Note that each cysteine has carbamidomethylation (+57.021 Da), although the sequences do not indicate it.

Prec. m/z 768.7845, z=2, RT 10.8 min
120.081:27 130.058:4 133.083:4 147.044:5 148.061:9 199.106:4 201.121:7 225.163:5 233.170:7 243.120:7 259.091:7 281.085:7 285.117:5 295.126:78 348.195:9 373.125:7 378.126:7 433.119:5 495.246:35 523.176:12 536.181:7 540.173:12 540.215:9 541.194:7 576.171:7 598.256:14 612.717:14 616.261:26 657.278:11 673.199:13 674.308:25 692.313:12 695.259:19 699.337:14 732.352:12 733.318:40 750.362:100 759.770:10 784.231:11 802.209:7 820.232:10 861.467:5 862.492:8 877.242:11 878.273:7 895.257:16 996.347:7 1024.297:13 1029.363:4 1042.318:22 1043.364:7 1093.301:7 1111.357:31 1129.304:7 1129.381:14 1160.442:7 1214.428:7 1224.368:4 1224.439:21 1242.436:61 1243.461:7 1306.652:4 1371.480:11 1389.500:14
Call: EESDDDM(ox)GFSLFE [high]
Elemental formula: C64H89N13O29S
Calculated mass: 1535.5610 Da
Mass error: -4.3 ppm
Share of listed intensity explained: 47%
Labelled peaks: 120.08 F immonium, 148.06 y1, 201.12 int SL, 259.09 b2, 295.13 y2, 433.12 int SDDD, 495.25 y4, 576.17 b5, 673.20 b6-H2O, 699.34 y6, 759.77 prec-H2O²⁺, 820.23 b7-H2O, 877.24 b8-H2O, 895.26 b8, 1024.30 b9-H2O, 1042.32 b9, 1111.36 b10-H2O, 1129.38 b10, 1224.44 b11-H2O, 1242.44 b11, 1371.48 b12-H2O, 1389.50 b12

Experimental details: The sample derives from Arabidopsis thaliana. The protease used was trypsin. Analysis was carried out on TripleTOF 5600.